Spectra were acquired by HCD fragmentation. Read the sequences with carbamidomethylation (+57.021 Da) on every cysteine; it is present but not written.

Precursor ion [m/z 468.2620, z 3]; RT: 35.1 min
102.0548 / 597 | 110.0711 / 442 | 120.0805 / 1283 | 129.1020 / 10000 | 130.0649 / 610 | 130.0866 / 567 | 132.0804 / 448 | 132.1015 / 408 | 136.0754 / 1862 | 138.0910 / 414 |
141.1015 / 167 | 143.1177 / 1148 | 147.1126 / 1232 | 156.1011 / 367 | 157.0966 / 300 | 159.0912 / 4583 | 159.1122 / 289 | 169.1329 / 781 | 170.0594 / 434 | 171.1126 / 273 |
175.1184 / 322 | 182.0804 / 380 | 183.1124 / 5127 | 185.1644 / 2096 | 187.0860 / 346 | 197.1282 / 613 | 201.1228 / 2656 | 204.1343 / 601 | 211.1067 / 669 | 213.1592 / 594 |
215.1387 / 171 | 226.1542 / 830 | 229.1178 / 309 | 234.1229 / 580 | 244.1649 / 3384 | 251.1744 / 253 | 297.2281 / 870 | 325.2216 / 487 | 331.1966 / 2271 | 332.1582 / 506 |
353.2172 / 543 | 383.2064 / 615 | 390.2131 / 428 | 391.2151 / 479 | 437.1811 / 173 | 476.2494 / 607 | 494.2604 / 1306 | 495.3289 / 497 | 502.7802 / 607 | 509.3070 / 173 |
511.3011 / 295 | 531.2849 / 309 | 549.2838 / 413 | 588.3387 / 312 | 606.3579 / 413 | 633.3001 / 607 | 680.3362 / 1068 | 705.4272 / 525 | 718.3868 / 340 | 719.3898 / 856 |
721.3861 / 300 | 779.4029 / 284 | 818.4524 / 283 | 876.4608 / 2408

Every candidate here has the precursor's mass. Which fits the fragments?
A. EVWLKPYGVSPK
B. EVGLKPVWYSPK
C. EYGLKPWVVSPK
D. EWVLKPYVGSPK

Option B. How many b and y ions does each candidate match? 4 for A, 9 for B, 3 for C and 3 for D.

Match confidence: 99%
Explained peaks: a1 at 102.0548, y1-H2O at 129.1020, y1-NH3 at 130.0866, imm. Y at 136.0754, int. GL-CO at 143.1177, y1 at 147.1126, y3-H2O++ at 157.0966, imm. W at 159.0912, int. PV-CO at 169.1329, int. GL at 171.1126, int. PV at 197.1282, a2 at 201.1228, b2-H2O at 211.1067, y2-H2O at 226.1542, b2 at 229.1178, y2 at 244.1649, int. KPV at 325.2216, y3 at 331.1966, y5-NH3++ at 332.1582, b7-H2O++ at 353.2172, int. PVW at 383.2064, int. WYS at 437.1811, y4-H2O at 476.2494, y4 at 494.2604, y8++ at 502.7802, b5-H2O at 509.3070, int. KPVW at 511.3011, b6-H2O at 606.3579, int. PVWYS at 633.3001, y5 at 680.3362, b7-H2O at 705.4272, y6 at 779.4029, y7 at 876.4608